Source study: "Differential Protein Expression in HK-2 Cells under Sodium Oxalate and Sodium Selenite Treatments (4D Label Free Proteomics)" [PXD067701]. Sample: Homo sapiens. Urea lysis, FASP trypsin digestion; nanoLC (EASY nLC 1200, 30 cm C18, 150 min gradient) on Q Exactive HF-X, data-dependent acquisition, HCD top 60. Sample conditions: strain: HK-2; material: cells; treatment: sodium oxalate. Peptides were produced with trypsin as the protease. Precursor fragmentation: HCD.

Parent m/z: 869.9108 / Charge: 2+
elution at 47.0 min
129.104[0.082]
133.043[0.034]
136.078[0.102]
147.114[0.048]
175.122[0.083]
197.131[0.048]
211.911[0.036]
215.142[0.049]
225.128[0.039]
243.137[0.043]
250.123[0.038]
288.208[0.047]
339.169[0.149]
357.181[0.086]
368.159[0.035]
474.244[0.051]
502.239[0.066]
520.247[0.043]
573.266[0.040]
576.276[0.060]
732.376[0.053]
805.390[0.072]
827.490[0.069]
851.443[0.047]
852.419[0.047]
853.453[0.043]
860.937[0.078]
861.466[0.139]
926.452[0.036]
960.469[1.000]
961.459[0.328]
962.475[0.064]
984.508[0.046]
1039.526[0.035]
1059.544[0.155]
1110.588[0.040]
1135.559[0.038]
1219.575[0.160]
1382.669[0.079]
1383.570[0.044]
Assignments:
175.122 → y1 +R
576.276 → y5
732.376 → y7 +GV
960.469 → y9 +PM
1059.544 → y10 +V
1219.575 → y11 +C[Carbamidomethyl]
805.390 → y14^2 +LNY
243.137 → b2 +EL
357.181 → b3 +N
520.247 → b4 +Y
225.128 → b2-H2O
339.169 → b3-H2O
502.239 → b4-H2O
215.142 → a2
197.131 → int VP
133.043 → Imm-C(cam)
136.078 → Imm-Y
Putative peptide: ELNYC[Carbamidomethyl]VPMGVQTGDR
Posterior probability: 0.99
Modifications: carbamidomethylation on C5; Formula: C72H115N21O25S2; Theoretical neutral mass: 1737.7814 Da; Mass error: +14.7 ppm; Cleavages seen: 9 of 14; Protein match: Sorting and assembly machinery component 50 homolog (SAMM50, Q9Y512); Position in protein: 441-455; Organism: Homo sapiens; Termini: one end was not made by the enzyme